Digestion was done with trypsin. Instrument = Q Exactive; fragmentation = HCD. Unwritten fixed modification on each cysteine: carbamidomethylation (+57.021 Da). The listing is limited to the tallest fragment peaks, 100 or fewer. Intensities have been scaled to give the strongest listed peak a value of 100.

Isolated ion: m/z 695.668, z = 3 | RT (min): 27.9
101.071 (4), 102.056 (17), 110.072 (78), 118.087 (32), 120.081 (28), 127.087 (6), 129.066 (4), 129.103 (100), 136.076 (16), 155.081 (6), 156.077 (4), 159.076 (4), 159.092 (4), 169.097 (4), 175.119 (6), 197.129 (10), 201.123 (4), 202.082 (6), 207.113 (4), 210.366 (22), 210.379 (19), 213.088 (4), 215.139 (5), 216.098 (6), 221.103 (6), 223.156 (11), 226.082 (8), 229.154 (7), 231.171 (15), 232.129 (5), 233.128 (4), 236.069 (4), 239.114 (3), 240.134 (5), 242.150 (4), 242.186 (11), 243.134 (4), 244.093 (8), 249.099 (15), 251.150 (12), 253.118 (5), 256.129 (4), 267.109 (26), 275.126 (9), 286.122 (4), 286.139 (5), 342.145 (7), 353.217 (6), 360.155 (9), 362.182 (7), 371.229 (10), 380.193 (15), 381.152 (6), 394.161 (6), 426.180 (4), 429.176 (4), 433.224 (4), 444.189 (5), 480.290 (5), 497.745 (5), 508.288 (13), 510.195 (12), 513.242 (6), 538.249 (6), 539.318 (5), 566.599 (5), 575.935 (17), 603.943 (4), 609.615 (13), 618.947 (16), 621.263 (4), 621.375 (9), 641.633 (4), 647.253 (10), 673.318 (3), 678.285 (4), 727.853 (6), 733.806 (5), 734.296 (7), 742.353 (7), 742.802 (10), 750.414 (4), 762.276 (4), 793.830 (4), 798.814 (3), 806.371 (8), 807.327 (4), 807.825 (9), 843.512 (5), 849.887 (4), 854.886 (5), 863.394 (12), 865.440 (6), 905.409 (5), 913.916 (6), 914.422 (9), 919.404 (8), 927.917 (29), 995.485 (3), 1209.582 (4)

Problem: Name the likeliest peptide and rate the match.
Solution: LKEHLEDEVDHHENEIV
Assignment confidence: 0.99

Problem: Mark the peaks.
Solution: {"imm(E)": 102.056, "imm(H)": 110.072, "y1": 118.087, "y2": 231.171, "b2": 242.186, "b3-H2O": 353.217, "int EHL-H2O": 362.182, "b3": 371.229, "int EHL": 380.193, "int HEN": 381.152, "b7(2+)": 433.224, "a4": 480.290, "b8(2+)": 497.745, "b4": 508.288, "int HENE": 510.195, "b5": 621.375, "b11(2+)": 673.318, "b6": 750.414, "b13(2+)": 806.371, "b14-NH3(2+)": 854.886, "b14(2+)": 863.394, "b7": 865.440, "b15-NH3(2+)": 919.404, "b15(2+)": 927.917}